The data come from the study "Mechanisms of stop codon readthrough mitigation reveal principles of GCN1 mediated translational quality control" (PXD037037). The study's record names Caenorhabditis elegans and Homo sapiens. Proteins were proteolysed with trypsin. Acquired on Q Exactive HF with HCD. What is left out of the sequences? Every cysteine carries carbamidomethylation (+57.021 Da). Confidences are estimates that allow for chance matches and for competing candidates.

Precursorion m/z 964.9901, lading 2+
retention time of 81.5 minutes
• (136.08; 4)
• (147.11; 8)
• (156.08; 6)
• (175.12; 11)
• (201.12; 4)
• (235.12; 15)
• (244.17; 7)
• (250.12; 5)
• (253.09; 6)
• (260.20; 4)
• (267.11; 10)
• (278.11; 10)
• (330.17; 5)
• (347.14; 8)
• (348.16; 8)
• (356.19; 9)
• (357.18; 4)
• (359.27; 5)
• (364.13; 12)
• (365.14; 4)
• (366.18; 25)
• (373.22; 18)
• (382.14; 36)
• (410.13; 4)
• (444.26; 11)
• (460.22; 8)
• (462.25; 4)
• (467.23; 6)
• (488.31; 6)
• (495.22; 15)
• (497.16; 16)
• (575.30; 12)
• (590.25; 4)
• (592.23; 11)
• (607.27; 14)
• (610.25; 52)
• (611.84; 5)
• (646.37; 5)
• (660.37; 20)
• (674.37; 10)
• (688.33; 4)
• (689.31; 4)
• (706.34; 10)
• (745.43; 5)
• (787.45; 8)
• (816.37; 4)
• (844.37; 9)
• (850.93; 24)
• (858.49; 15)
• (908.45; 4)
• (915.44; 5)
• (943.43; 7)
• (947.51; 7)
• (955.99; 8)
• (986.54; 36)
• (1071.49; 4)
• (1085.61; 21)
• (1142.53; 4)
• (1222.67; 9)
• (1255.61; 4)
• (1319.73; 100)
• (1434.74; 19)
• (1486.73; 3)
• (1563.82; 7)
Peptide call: IDHEDPHVQALVMAPTR (0.99)
PTMs: none
Monoisotopic mass: 1927.9574 Da
Error: +4.3 ppm
Bonds covered: 15 of 16
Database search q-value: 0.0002
Protein match: Eukaryotic initiation factor 4A (inf-1, P27639)
Position in protein: 91-107
Fragment matches:
175.12 y1
201.12 a2
235.12 internal PH
253.09 internal DH
267.11 internal HE
348.16 b3-H2O
356.19 y3-NH3
364.13 internal DHE-H2O
366.18 b3
373.22 y3
382.14 internal DHE
444.26 y4
462.25 internal PHVQ
467.23 a4
495.22 b4
497.16 internal DHED
575.30 y5
592.23 b5-H2O
610.25 b5
611.84 y11^2
646.37 internal PHVQAL
660.37 y12^2
674.37 y6
787.45 y7
816.37 a7
844.37 b7
850.93 y15^2
858.49 y8
908.45 y16^2
943.43 b8
955.99 prec-H2O^2
986.54 y9
1071.49 b9
1085.61 y10
1142.53 b10
1222.67 y11
1255.61 b11
1319.73 y12
1434.74 y13
1563.82 y14